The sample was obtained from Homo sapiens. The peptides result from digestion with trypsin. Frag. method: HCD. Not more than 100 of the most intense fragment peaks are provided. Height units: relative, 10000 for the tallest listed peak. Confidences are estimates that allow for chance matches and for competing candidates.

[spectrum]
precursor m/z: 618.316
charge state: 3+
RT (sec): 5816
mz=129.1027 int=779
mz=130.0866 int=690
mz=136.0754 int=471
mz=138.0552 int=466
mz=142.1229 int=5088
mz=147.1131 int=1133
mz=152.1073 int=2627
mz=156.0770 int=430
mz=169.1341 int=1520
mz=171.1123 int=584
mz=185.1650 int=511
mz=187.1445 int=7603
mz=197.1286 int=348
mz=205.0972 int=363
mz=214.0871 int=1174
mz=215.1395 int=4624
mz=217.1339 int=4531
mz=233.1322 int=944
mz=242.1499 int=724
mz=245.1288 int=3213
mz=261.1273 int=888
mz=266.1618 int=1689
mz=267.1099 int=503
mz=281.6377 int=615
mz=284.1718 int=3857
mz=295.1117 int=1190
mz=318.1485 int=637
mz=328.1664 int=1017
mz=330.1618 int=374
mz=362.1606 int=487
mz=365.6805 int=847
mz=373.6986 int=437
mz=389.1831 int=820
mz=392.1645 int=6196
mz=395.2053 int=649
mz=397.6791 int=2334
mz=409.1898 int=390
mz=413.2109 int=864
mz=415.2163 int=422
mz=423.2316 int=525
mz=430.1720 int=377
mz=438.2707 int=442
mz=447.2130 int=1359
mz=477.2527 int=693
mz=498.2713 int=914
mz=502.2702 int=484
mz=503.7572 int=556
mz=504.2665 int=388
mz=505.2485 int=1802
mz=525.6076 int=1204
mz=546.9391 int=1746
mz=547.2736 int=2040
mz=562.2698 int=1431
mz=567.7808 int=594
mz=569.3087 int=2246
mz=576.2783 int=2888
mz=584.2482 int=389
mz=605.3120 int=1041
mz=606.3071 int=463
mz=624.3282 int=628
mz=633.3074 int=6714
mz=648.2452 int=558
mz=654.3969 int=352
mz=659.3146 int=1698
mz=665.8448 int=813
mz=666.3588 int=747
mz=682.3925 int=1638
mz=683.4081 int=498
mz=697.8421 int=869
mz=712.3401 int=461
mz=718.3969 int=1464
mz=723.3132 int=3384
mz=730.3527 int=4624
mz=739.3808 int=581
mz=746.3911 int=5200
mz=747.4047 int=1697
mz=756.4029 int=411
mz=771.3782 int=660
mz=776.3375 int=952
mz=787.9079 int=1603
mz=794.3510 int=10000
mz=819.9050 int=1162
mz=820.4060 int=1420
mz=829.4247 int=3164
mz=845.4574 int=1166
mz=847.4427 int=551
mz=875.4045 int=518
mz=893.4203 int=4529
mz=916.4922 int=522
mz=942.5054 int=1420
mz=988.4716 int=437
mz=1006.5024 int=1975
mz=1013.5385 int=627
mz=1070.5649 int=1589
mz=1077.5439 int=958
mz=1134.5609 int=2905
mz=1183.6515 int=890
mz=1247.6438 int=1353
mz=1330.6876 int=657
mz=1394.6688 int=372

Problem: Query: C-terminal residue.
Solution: K, that is, lysine.

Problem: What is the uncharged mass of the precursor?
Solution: Multiplying (m/z − 1.00728) by 3 gives a neutral mass of 1851.926 Da.

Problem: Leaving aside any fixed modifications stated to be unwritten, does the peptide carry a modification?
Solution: Yes. Modification entry: oxidation on M5 and oxidation on M12.

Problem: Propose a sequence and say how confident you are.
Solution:
1. LTPFM(ox)LGALVAM(ox)YEHK - confident, 99%

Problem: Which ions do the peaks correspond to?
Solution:
mz,ion
129.1027,y1-H2O+
130.0866,y1-NH3+
136.0754,immonium Y
147.1131,y1+
171.1123,int LG
187.1445,a2+
197.1286,b2-H2O+
215.1395,b2+
217.1339,int PF-CO
233.1322,int M(ox)L-CO
242.1499,int LGA
245.1288,int PF
261.1273,int M(ox)L
266.1618,y2-H2O+
267.1099,int EH
284.1718,y2+
295.1117,int FM(ox)
318.1485,int M(ox)LG
330.1618,y5-CH4SO++
362.1606,y5++
365.6805,y6-CH4SO++
389.1831,int M(ox)LGA
392.1645,int PFM(ox)
395.2053,y3-H2O+
397.6791,y6++
413.2109,y3+
415.2163,y7-CH4SO++
430.1720,int YEH
447.2130,y7++
503.7572,y8++
505.2485,int PFM(ox)L
546.9391,y14+++
547.2736,y14+++ isotope
562.2698,int PFM(ox)LG
567.7808,y10++
576.2783,y4+
624.3282,y11++
633.3074,int PFM(ox)LGA
659.3146,y5-CH4SO+
665.8448,y12-CH4SO++
697.8421,y12++
723.3132,y5+
730.3527,y6-CH4SO+
739.3808,y13-CH4SO++
771.3782,y13++
776.3375,y6-H2O+
787.9079,y14-CH4SO++
794.3510,y6+
819.9050,y14++
820.4060,y14++ isotope
829.4247,b8-H2O+
847.4427,b8+
875.4045,y7-H2O+
893.4203,y7+
942.5054,b9-H2O+
1006.5024,y8+
1013.5385,y9-CH4SO+
1070.5649,y10-CH4SO+
1077.5439,y9+
1134.5609,y10+
1183.6515,y11-CH4SO+
1247.6438,y11+
1330.6876,y12-CH4SO+
1394.6688,y12+